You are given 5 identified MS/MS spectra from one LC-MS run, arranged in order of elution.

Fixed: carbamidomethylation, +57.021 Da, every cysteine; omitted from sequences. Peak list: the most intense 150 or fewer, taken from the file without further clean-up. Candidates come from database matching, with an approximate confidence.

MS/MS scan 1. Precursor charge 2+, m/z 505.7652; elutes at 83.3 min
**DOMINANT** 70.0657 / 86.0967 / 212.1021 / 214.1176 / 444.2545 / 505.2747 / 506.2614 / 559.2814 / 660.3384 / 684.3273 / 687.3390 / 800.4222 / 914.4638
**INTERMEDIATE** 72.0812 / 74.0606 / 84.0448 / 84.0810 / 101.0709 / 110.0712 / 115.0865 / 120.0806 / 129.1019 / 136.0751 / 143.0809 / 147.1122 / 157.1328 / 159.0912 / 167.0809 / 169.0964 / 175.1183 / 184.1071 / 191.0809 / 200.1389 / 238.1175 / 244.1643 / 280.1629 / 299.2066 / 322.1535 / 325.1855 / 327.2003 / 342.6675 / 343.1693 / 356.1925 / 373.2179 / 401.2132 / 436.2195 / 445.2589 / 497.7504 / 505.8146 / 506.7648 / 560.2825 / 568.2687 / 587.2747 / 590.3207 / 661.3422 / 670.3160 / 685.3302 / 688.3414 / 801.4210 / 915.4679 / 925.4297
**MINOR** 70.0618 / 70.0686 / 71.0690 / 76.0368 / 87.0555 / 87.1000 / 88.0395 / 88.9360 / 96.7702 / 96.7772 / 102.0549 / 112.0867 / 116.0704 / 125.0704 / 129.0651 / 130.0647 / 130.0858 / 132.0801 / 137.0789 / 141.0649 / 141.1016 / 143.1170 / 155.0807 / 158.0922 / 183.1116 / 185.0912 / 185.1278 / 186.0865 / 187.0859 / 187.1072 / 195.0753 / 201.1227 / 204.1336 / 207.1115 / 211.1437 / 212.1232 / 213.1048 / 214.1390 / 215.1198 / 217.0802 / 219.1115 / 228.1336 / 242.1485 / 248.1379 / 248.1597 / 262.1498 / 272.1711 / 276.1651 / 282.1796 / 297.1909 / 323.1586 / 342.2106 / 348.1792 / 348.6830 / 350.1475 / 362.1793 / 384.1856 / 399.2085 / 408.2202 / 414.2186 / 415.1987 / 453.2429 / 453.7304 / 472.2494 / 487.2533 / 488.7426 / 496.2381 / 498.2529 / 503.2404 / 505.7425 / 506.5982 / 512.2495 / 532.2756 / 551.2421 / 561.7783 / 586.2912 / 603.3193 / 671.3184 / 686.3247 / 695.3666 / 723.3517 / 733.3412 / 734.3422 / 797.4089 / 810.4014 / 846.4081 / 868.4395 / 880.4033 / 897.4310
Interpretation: AAALPGEPER
Match probability: 0.99
Next best: none
PTMs: none
Matched intensity: 32%
Fragment annotation:
70.0657,P immonium
684.3273,y6+
214.1176,b3+
86.0967,L/I immonium
342.6675,y6++
685.3302,y6+ M+1
175.1183,y1+
143.0809,b2+
299.2066,a4+
115.0865,a2+
401.2132,y3+
343.1693,y6++ M+1
327.2003,b4+
587.2747,y5+
84.0448,E-H2O immonium
215.1198,b3+ M+1
512.2495,y4-H2O+
102.0549,E immonium
399.2085,y7++
797.4089,y7+
868.4395,y8+
112.0867,R-NH3 immonium
125.0704,b2-H2O+
282.1796,int. ALP
87.1000,L/I immonium M+1
71.0690,P immonium M+1
384.1856,y3-NH3+
158.0922,y1-NH3+

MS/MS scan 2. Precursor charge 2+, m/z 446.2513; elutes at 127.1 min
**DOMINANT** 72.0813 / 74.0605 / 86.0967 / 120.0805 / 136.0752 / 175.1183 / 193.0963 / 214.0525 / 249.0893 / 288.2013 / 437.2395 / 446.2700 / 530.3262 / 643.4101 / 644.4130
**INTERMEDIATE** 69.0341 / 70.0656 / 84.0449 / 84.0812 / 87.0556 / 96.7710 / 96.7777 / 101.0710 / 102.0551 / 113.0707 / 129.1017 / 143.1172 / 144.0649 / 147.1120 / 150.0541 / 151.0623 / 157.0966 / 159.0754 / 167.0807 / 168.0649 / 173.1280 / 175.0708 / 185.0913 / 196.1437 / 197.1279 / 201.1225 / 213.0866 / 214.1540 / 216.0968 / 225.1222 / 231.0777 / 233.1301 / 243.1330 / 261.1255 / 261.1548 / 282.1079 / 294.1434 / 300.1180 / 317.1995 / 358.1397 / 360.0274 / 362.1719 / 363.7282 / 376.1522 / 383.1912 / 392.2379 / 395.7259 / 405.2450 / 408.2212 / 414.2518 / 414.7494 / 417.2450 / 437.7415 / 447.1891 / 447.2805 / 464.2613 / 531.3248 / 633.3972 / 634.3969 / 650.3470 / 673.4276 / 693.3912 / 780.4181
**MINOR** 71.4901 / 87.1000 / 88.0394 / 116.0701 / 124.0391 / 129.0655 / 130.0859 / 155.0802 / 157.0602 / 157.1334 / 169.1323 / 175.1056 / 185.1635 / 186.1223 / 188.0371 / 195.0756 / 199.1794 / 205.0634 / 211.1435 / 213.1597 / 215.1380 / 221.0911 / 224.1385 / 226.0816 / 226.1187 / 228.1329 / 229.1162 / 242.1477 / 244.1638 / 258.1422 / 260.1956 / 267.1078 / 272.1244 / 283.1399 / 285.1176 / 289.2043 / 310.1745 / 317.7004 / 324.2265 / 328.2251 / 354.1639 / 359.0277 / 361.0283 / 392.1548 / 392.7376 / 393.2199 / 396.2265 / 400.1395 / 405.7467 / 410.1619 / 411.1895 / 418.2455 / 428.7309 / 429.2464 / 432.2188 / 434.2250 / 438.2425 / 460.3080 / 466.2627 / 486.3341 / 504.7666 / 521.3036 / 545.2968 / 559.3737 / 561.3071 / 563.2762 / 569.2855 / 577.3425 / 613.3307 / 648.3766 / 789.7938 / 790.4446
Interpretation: TM(ox)LLEIR
Match probability: 0.99
Next best: none
PTMs: oxidation on M2
Matched intensity: 38%
Fragment annotation:
643.4101,y5+
86.0967,L/I immonium
249.0893,b2+
530.3262,y4+
74.0605,a1+
437.2395,precursor-H2O++
175.1183,y1+
288.2013,y2+
644.4130,y5+ M+1
417.2450,y3+
185.0913,b2-CH4SO+
84.0449,E-H2O immonium
414.2518,precursor-CH4SO++
437.7415,precursor-H2O++ M+1
363.7282,y6-CH4SO++
362.1719,b3+
102.0551,E immonium
231.0777,b2-H2O+
395.7259,y6++
531.3248,y4+ M+1
414.7494,precursor-CH4SO++ M+1
790.4446,y6+
221.0911,a2+
289.2043,y2+ M+1
438.2425,precursor-H2O++ M+2
396.2265,y6++ M+1
418.2455,y3+ M+1
87.1000,L/I immonium M+1

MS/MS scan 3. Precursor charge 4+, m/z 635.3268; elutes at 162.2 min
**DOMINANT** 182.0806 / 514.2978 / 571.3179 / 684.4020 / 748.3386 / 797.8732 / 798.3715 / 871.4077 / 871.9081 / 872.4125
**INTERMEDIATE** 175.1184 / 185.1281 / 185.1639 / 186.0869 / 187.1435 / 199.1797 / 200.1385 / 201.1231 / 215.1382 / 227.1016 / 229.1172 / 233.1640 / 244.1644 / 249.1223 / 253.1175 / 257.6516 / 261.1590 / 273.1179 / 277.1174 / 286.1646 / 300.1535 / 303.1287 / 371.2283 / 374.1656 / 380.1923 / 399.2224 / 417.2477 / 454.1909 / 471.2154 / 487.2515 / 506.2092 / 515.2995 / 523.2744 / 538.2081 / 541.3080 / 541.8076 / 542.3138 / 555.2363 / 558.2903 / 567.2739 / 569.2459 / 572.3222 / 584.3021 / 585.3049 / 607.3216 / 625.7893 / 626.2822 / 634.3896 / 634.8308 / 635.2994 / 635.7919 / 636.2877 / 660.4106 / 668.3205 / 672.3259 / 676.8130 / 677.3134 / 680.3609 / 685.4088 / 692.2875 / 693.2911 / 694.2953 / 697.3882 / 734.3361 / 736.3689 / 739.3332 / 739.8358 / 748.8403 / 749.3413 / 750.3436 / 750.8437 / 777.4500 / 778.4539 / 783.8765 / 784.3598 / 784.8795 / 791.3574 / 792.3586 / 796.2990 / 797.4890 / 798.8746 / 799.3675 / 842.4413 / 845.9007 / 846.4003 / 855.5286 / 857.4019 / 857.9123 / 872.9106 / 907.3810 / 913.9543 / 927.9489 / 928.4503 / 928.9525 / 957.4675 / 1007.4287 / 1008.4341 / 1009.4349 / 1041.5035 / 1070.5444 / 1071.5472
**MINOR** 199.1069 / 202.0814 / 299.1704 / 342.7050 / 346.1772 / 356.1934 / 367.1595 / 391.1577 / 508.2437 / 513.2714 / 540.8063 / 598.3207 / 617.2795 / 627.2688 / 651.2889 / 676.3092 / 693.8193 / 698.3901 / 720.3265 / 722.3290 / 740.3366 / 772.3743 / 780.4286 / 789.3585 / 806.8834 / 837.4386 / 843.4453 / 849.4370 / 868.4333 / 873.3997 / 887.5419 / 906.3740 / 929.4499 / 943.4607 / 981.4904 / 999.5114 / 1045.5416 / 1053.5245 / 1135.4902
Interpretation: IEHQVEEDRSQSGVFLIGPLER
Match probability: 0.99
Next best: none
PTMs: none
Matched intensity: 52%
Fragment annotation:
571.3179,y5+
797.8732,b14++
871.4077,b15++
871.9081,b15++ M+1
798.3715,b14++ M+1
684.4020,y6+
514.2978,y4+
748.3386,b13++
872.4125,b15++ M+2
748.8403,b13++ M+1
572.3222,y5+ M+1
798.8746,b14++ M+2
927.9489,b16++
928.4503,b16++ M+1
233.1640,int. FL-CO
175.1184,y1+
685.4088,y6+ M+1
257.6516,y4++
229.1172,int. VE
261.1590,int. FL
739.3332,b13-H2O++
749.3413,b13++ M+2
928.9525,b16++ M+2
515.2995,y4+ M+1
797.4890,y7+
736.3689,b6+
739.8358,b13-H2O++ M+1
417.2477,y3+
201.1231,int. VE-CO
303.1287,int. SQS
872.9106,b15++ M+3
607.3216,b5+
380.1923,b3+
286.1646,y5++
273.1179,int. QSG
215.1382,a2+
342.7050,y6++
789.3585,b14-NH3++
676.3092,b11++
740.3366,b13-H2O++ M+2
929.4499,b16++ M+3
508.2437,b4+

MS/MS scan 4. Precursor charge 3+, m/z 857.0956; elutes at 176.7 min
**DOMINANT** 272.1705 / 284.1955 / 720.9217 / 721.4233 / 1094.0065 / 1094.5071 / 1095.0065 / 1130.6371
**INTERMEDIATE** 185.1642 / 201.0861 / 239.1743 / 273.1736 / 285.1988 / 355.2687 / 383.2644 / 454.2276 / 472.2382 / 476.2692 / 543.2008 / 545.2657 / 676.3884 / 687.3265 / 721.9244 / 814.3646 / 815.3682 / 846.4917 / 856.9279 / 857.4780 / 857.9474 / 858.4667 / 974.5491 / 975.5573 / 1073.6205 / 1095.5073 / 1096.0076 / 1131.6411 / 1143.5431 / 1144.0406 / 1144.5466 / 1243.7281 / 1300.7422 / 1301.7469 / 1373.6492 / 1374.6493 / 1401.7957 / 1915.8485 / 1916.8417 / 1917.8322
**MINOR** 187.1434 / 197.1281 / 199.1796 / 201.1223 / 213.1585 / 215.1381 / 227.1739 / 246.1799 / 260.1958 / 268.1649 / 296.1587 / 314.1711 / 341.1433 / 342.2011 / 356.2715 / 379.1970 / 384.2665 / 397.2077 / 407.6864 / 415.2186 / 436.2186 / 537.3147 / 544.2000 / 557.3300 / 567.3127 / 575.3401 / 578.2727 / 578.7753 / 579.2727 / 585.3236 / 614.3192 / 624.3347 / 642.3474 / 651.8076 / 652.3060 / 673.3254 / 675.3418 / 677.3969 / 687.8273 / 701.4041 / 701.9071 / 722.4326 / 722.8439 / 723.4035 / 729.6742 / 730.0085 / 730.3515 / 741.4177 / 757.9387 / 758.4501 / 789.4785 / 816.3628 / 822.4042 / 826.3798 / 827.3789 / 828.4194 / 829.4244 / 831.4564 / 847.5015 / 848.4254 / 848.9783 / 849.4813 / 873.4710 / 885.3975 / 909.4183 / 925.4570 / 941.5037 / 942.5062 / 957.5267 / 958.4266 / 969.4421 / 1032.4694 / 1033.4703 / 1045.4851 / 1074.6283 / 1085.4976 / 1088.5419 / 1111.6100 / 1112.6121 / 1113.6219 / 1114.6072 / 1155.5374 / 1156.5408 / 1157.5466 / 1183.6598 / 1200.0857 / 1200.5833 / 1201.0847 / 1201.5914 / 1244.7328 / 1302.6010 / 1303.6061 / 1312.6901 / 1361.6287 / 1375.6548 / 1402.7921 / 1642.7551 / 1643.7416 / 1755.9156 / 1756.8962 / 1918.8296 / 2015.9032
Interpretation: AVLVPCLSRPDVTEFAPGDSADPR
Match probability: 0.90
Next best: none
PTMs: only the fixed ones
Matched intensity: 46%
Fragment annotation:
272.1705,y2+
1094.5071,y20++ M+1
1094.0065,y20++
284.1955,b3+
1095.0065,y20++ M+2
814.3646,y8+
1095.5073,y20++ M+3
383.2644,b4+
273.1736,y2+ M+1
815.3682,y8+ M+1
285.1988,b3+ M+1
543.2008,int. PGDSAD
355.2687,a4+
185.1642,int. VL-CO
1144.0406,y21++ M+1
1143.5431,y21++
545.2657,y5+
1144.5466,y21++ M+2
407.6864,y8++
1032.4694,y10+
1200.5833,y22++ M+1
885.3975,y9+
1201.0847,y22++ M+2
1200.0857,y22++
201.1223,int. LS
1755.9156,b16+
213.1585,int. VL
1033.4703,y10+ M+1
341.1433,int. APGD
384.2665,b4+ M+1
1085.4976,y20-NH3++
1201.5914,y22++ M+3
544.2000,int. PGDSAD M+1
1045.4851,y19++
197.1281,int. VP
1361.6287,y13+
356.2715,a4+ M+1

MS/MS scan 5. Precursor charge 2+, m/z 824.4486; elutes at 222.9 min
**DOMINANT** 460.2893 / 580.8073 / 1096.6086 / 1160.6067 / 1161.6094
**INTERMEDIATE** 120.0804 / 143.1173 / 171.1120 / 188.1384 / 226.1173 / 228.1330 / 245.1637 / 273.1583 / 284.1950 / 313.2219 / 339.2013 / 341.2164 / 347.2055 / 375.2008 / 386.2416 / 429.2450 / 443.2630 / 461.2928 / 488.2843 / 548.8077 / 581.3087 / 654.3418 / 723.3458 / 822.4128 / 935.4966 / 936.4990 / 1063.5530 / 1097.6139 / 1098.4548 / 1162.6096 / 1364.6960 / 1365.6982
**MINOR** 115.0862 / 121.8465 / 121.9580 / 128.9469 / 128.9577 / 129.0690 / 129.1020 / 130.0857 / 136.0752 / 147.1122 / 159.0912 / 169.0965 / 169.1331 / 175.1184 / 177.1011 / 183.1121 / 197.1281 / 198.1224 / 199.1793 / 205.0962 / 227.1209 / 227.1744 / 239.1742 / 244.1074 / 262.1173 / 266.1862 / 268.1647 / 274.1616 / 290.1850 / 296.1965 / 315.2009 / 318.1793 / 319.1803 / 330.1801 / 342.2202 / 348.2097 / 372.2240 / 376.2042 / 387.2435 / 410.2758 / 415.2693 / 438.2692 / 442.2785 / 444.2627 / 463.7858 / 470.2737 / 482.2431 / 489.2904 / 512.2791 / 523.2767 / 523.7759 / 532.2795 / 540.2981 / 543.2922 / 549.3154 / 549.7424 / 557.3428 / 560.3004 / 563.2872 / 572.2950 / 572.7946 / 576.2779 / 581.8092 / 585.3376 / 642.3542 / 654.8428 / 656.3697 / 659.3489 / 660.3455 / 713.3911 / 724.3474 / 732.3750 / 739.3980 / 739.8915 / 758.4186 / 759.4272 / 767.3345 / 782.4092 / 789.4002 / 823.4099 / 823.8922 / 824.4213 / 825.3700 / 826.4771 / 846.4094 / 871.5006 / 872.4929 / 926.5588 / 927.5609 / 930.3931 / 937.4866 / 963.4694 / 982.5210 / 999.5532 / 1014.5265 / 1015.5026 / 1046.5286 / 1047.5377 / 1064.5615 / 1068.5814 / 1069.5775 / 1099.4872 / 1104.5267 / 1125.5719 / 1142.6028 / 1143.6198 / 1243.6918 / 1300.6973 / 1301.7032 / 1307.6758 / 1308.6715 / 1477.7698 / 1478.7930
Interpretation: GILGFPQIVFM(ox)GGPAK
Match probability: 0.99
Next best: none
PTMs: oxidation on M11
Matched intensity: 76%
Fragment annotation:
1160.6067,y11+
580.8073,y11++
1161.6094,y11+ M+1
1096.6086,y11-CH4SO+
460.2893,a5+
581.3087,y11++ M+1
822.4128,y8+
341.2164,b4+
1097.6139,y11-CH4SO+ M+1
935.4966,y9+
226.1173,int. PQ
723.3458,y7+
171.1120,b2+
143.1173,a2+
1364.6960,y13+
120.0804,F immonium
488.2843,b5+
654.3418,y12++
1162.6096,y11+ M+2
548.8077,y11-CH4SO++
339.2013,int. PQI
1365.6982,y13+ M+1
936.4990,y9+ M+1
461.2928,a5+ M+1
313.2219,a4+
284.1950,b3+
1063.5530,y10+
429.2450,y5+
823.4099,y8+ M+1
758.4186,y8-CH4SO+
1307.6758,y12+
576.2779,y6+
654.8428,y12++ M+1
1300.6973,y13-CH4SO+
659.3489,y7-CH4SO+
581.8092,y11++ M+2
572.2950,y11-NH3++
871.5006,y9-CH4SO+
724.3474,y7+ M+1
438.2692,int. PQIV
315.2009,y3+
318.1793,int. LGF
1064.5615,y10+ M+1
147.1122,y1+
585.3376,b6+
739.3980,y14++
1308.6715,y12+ M+1
1301.7032,y13-CH4SO+ M+1
489.2904,b5+ M+1
342.2202,b4+ M+1
177.1011,int. GF-CO
198.1224,int. PQ-CO
999.5532,y10-CH4SO+
129.1020,y1-H2O+
199.1793,int. IL-CO
572.7946,y11-NH3++ M+1
759.4272,y8-CH4SO+ M+1
372.2240,y4+
557.3428,a6+
1046.5286,y10-NH3+
205.0962,int. GF
512.2791,y6-CH4SO+
732.3750,int. PQIVFM(ox)
1477.7698,y14+
470.2737,b5-H2O+
826.4771,b8+
227.1744,int. IL
130.0857,y1-NH3+
713.3911,b7+
169.0965,int. PA
1047.5377,y10-NH3+ M+1
532.2795,y10++
227.1209,int. PQ M+1
319.1803,int. LGF M+1
266.1862,b3-H2O+

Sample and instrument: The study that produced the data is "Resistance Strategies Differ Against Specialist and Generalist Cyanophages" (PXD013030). The enzyme used for digestion was trypsin. Setup: Q Exactive, HCD.